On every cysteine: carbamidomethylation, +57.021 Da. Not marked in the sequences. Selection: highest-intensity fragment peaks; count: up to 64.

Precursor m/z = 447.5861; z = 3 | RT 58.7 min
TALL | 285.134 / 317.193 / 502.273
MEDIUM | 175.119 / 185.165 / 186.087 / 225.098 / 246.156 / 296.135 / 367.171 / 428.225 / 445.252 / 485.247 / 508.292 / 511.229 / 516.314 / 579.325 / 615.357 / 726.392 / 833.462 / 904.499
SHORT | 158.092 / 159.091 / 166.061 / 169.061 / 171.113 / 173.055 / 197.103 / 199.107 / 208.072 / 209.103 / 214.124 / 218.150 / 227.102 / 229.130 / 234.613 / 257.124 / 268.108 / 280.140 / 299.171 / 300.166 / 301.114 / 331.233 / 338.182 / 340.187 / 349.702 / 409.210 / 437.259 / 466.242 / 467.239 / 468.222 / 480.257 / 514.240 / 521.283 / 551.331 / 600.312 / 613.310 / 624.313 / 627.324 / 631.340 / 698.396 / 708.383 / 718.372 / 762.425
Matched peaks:
m/z 175.119: y(1) +R
m/z 246.156: y(2) +A
m/z 317.193: y(3) +A
m/z 445.252: y(4) +Q
m/z 502.273: y(5) +G
m/z 615.357: y(6) +L
m/z 762.425: y(7) +F
m/z 833.462: y(8) +A
m/z 904.499: y(9) +A
m/z 521.283: y(10)^2 +H
m/z 508.292: b(5)
m/z 579.325: b(6) +A
m/z 726.392: b(7) +F
m/z 158.092: y(1)-17
m/z 229.130: y(2)-17
m/z 300.166: y(3)-17
m/z 428.225: y(4)-17
m/z 485.247: y(5)-17
m/z 708.383: b(7)-18
m/z 185.165: a(2)
m/z 551.331: a(6)
m/z 698.396: a(7)
m/z 171.113: internal LG
m/z 186.087: internal GQ
m/z 197.103: internal SH-28
m/z 209.103: internal HA
m/z 225.098: internal SH
m/z 257.124: internal GQA
m/z 280.140: internal HAA
m/z 296.135: internal SHA
m/z 299.171: internal LGQ
m/z 338.182: internal ISH
m/z 367.171: internal SHAA
Peptide candidates:
#1 VISHAAFLGQAAR (high)
Mods: none; Formula: C60H97N19O16; Calculated mass: 1339.7361 Da; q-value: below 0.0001; Source protein: Long-chain-fatty-acid--CoA ligase, putative (SPOA0282, Q5LKU7); Protein's organism: Ruegeria pomeroyi; Measured neutral mass: 1339.736 Da; Residues the ladder does not order: V1-S3
Likely interfering peptide: FHPELSDGQIAK, charge 3, m/z 447.90; its peaks: y(2) 218.150, b(2) 285.134, y(3) 331.233, b(4) 511.229, y(5) 516.314, b(5) 624.313, y(6) 631.340, y(7) 718.372

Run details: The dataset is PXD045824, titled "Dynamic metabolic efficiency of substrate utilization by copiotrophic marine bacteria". The study's record names Alteromonas macleodii and Ruegeria pomeroyi DSS-3. The sample: strain: DSS-3; material: cells; medium: glucose + acetate. Proteins were proteolysed with trypsin. The experiment used Orbitrap Fusion as its mass spectrometer.